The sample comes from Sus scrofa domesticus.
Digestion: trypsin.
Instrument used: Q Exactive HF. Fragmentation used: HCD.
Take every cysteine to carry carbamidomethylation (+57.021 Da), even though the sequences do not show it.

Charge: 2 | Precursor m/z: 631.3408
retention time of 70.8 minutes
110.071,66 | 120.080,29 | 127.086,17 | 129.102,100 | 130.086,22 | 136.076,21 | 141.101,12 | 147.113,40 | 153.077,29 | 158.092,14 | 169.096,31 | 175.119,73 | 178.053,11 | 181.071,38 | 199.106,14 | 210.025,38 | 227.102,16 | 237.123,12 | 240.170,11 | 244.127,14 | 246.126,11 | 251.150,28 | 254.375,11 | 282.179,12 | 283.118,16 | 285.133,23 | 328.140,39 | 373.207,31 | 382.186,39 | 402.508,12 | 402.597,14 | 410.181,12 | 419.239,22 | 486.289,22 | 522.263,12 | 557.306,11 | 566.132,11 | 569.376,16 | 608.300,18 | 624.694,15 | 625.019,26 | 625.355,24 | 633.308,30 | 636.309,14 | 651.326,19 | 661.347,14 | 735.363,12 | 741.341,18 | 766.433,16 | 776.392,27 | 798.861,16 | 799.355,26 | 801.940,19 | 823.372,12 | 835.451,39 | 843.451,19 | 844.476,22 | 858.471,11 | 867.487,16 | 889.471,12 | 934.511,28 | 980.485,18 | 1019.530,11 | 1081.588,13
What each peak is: 110.071 is immonium H | 129.102 is y1-H2O | 130.086 is y1-NH3 | 141.101 is a2 | 147.113 is y1 | 169.096 is b2 | 282.179 is b3 | 373.207 is y3 | 419.239 is b4 | 486.289 is y4 | 776.392 is b7 | 843.451 is y7 | 889.471 is b8 | 980.485 is y8
What it could be:
1. PALHIEDLPEK	secure
Calculated monoisotopic mass: 1260.6714 Da
Share of listed intensity explained: 30%
Bond coverage: 6 of 10
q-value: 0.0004